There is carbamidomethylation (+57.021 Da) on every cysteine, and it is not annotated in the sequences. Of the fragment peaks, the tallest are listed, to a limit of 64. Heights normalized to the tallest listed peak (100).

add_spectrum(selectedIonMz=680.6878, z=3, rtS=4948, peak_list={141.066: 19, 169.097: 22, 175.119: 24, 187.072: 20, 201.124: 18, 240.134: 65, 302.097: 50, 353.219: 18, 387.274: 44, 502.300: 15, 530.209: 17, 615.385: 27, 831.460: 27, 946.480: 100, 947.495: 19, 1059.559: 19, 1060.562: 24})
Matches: {"AN[Deamidated]DIDVPAALIDSEIDVLR": "95%"}
Modifications: deamidation on N2
Chemical formula: C88H146N22O33
Precursor error: -0.3 ppm
Intensity explained: 89%
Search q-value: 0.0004
Protein match: Trigger factor (tig, P0A851)
Location: 297-315
Neutral mass: 2039.042 Da
Fragment assignments:
ion	m/z
y8	946.48
internal PAA	240.13
b3	302.10
y3	387.27
y5	615.39
y7	831.46
y1	175.12
y9 isotope	1060.56
internal PA	169.10
b2	187.07
y9	1059.56
internal PAAL	353.22
b5	530.21
y4	502.30

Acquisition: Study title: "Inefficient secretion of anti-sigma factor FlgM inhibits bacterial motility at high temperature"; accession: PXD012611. The biological material was derived from Escherichia coli. Sample details: run type: fraction series; material: cells; pool: peptides of all growth temperatures (37°C and 42°C); extract: high pH reversed-phase peptide fraction. Proteolysis: trypsin. Data acquired on Q Exactive.